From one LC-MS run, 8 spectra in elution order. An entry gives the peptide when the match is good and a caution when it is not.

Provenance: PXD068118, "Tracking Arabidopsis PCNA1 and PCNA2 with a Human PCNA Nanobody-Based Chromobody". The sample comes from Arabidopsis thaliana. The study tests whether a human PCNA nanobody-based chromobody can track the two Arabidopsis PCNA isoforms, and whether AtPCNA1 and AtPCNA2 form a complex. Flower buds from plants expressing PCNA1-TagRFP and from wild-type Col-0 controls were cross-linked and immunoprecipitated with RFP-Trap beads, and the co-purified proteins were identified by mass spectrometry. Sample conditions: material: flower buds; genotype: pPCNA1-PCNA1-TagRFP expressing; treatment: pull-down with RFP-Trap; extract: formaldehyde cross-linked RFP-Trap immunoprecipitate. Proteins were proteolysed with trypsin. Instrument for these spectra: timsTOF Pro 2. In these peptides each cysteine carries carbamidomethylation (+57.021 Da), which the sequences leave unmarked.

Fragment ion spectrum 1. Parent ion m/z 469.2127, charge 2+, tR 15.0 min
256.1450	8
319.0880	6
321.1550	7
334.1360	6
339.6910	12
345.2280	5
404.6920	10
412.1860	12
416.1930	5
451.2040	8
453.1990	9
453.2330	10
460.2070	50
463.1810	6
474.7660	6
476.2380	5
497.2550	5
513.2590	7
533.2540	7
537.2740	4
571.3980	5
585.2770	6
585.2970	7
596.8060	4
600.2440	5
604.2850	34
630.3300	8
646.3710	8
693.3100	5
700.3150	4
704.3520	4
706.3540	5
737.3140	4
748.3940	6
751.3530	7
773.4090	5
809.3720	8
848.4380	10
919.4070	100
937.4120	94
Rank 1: EGFEHYR, probability 0.98
Assignments: 604.29 = y4; 751.35 = y5; 404.69 = y6²⁺; 334.14 = b3; 463.18 = b4; 600.24 = b5; 321.16 = y2-NH3; 460.21 = precursor-H2O²⁺; 937.41 = precursor

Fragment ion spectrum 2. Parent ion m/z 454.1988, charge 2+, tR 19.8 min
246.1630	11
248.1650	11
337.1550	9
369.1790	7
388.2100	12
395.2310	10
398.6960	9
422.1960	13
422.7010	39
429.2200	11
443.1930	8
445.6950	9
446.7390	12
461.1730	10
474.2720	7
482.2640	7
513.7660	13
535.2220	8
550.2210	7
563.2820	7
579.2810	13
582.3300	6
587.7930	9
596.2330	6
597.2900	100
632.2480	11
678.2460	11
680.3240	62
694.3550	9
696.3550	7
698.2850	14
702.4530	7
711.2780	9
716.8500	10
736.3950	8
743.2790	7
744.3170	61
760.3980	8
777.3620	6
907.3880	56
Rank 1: YM(+15.99)N(+0.98)SFTK, probability 0.99
Assignments: 248.17 = y2; 395.23 = y3; 482.26 = y4; 597.29 = y5; 579.28 = y5-H2O; 680.32 = y6-CH4SO; 743.28 = b6-H2O; 907.39 = precursor

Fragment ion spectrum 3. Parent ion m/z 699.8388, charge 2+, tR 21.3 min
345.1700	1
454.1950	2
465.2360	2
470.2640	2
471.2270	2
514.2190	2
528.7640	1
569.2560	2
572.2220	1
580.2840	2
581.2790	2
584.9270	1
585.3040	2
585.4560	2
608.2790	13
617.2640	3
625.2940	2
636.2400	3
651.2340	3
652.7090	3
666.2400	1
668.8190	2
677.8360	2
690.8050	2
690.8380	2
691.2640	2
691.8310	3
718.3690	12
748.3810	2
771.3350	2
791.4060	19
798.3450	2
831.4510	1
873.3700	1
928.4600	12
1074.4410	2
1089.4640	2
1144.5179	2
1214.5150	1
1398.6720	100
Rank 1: NN(+0.98)LQHPNEYIR, probability 0.50 / N(+0.98)NLQHPNEYIR, probability 0.15 / something unlisted, probability 0.35
The fragments leave the site open.
Assignments for the first candidate: 791.41 = y6; 928.46 = y7; 528.76 = y8²⁺; 585.30 = y9²⁺; 471.23 = b4; 608.28 = b5; 454.20 = b4-NH3; 580.28 = a5; 690.84 = precursor-H2O²⁺; 1398.67 = precursor

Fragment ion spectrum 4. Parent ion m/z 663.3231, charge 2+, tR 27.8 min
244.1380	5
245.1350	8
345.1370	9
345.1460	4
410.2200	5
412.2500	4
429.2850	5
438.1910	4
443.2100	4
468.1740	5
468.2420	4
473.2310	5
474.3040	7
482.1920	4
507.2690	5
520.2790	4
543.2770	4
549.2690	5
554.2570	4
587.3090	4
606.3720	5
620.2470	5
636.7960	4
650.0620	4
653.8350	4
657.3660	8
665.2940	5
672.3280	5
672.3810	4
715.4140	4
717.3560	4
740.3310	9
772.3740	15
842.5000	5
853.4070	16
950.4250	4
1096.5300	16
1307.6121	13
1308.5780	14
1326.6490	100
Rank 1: TQDKIADFEMK, probability 0.99
Assignments: 554.26 = y4; 740.33 = y6; 853.41 = y7; 1096.53 = y9; 345.14 = b3; 473.23 = b4; 657.37 = b6; 772.37 = b7

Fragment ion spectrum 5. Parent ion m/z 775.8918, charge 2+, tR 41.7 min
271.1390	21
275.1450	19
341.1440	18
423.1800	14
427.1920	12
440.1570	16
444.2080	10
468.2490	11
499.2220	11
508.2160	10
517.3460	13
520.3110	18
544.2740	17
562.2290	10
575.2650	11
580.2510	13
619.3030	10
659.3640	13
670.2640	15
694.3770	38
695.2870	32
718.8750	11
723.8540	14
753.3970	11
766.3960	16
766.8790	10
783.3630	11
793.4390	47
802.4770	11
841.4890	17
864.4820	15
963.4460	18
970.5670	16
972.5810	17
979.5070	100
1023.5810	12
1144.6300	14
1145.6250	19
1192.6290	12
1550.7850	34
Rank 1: N(+0.98)VGSNVDAVYEVGVK, probability 0.35 / NVGSNVDAVYEVGVK via the M+1 peak, probability 0.25 / NVGSN(+0.98)VDAVYEVGVK, probability 0.20 / something unlisted, probability 0.20
Assignments for the first candidate: 694.38 = y6; 793.44 = y7; 864.48 = y8; 979.51 = y9; 1192.63 = y11; 341.14 = b4-H2O; 670.26 = b7-NH3; 766.88 = precursor-H2O²⁺

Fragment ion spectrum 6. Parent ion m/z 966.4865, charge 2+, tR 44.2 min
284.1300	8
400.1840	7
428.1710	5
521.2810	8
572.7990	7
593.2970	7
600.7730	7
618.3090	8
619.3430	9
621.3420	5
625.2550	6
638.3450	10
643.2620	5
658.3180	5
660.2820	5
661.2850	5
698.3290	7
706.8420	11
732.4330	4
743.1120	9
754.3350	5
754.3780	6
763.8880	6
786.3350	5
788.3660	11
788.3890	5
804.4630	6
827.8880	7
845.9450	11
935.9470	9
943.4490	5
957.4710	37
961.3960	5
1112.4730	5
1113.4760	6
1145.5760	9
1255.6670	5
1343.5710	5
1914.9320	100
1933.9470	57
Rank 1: QN(+0.98)TTVDKPEDAIVIEMK, probability 0.65 / Q(+0.98)NTTVDKPEDAIVIEMK, probability 0.05 / something unlisted, probability 0.30
The fragments leave the site open.
Assignments for the first candidate: 619.34 = y5; 732.43 = y6; 572.80 = y10²⁺; 660.28 = b6; 600.77 = b11²⁺; 706.84 = b13²⁺; 1255.67 = y11-NH3; 643.26 = b6-NH3; 1112.47 = b10-NH3; 698.33 = b13-NH3²⁺; 754.38 = b14-H2O²⁺; 957.47 = precursor-H2O²⁺; 1113.48 = b10-NH3 iso1

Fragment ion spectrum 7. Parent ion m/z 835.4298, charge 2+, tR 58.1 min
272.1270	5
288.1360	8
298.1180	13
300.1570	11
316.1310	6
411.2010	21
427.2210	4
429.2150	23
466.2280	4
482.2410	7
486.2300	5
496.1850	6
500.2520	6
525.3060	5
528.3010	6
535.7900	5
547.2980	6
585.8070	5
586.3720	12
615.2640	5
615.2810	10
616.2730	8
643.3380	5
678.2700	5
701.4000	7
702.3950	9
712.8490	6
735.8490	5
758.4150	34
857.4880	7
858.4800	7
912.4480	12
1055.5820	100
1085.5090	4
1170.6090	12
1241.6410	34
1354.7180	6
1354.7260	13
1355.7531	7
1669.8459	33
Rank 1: EWLADPTVGN(+0.98)NAIIR, probability 0.95
Assignments: 586.37 = y5; 701.40 = y6; 758.42 = y7; 857.49 = y8; 1055.58 = y10; 528.30 = y10²⁺; 1170.61 = y11; 585.81 = y11²⁺; 1241.64 = y12; 1354.73 = y13; 316.13 = b2; 429.22 = b3; 500.25 = b4; 615.28 = b5; 912.45 = b8; 298.12 = b2-H2O; 411.20 = b3-H2O; 482.24 = b4-H2O; 288.14 = a2; 272.13 = int. VGN(+0.98); 300.16 = int. LAD

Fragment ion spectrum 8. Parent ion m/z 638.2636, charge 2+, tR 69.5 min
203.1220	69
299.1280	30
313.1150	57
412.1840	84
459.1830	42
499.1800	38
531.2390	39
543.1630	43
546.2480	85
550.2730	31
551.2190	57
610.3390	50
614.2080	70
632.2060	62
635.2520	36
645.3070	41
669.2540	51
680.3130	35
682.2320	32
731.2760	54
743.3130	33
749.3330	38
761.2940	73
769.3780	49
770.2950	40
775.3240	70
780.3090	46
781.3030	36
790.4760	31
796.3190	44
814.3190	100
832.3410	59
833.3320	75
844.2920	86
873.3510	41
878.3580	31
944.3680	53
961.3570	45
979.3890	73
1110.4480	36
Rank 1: ADDGGDTVTFMF, probability 0.75 / something unlisted, probability 0.25
Assignments: 632.21 = b7; 731.28 = b8; 832.34 = b9; 979.39 = b10; 1110.45 = b11; 614.21 = b7-H2O; 814.32 = b9-H2O